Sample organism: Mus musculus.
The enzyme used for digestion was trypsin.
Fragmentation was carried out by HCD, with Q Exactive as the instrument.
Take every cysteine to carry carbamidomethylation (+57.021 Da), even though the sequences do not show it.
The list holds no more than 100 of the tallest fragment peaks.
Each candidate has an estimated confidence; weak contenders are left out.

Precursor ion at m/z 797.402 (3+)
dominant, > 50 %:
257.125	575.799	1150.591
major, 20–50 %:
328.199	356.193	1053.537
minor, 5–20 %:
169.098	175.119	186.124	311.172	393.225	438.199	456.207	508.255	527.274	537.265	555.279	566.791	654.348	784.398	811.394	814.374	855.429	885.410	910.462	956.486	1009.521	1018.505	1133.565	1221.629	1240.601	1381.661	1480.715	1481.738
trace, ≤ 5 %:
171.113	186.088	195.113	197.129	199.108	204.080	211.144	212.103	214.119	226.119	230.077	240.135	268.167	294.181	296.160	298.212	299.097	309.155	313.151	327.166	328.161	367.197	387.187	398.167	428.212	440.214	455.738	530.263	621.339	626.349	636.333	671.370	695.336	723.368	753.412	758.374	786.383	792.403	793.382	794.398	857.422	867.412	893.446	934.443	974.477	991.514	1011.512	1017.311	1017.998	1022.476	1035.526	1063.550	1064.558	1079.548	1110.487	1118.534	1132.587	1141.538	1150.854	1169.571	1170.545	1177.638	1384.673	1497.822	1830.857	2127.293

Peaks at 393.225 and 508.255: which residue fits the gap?
Gap 115.030: aspartate (D), residue mass 115.027.

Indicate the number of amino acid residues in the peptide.
Peptide length = 23 residues.

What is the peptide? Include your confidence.
AANVPAGTEVVCAPPTAYIDFAR, very high, 99%

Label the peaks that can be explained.
m/z 575.799: y10++
m/z 1150.591: y10+
m/z 257.125: b3+
m/z 1053.537: y9+
m/z 328.199: a4+
m/z 356.193: b4+
m/z 393.225: y3+
m/z 1381.661: y12+
m/z 555.279: internal-PAGTEV
m/z 456.207: internal-PAGTE
m/z 527.274: y9++
m/z 1221.629: y11+
m/z 784.398: y6+
m/z 910.462: b10+
m/z 855.429: y7+
m/z 956.486: y8+
m/z 811.394: b9+
m/z 186.124: internal-NV-CO
m/z 1018.505: y19++ iso1
m/z 169.098: internal-PA
m/z 1240.601: b13+
m/z 1009.521: b11+
m/z 311.172: y5++
m/z 508.255: y4+
m/z 1480.715: y13+
m/z 1133.565: y10-NH3+
m/z 175.119: y1+
m/z 566.791: y10-H2O++
m/z 327.166: internal-PAGT
m/z 1017.998: y19++
m/z 893.446: b10-NH3+
m/z 1169.571: b12+
m/z 621.339: y5+
m/z 296.160: internal-PPT
m/z 226.119: internal-PAG
m/z 1132.587: y10-H2O+
m/z 1035.526: y9-H2O+
m/z 793.382: b9-H2O+
m/z 367.197: internal-APPT
m/z 186.088: internal-AN
m/z 195.113: internal-PP
m/z 197.129: internal-VP
m/z 199.108: internal-PT
m/z 214.119: internal-NV
m/z 991.514: b11-H2O+
m/z 530.263: internal-PPTAY
m/z 387.187: internal-GTEV
m/z 171.113: internal-PT-CO
m/z 268.167: internal-VPA

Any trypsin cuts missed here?
It has none.

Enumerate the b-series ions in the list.
b3, b4, b9, b10, b11, b12 and b13.

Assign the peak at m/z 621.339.
m/z 621.339 = y5+; the last 5 residues (IDFAR), charge 1+.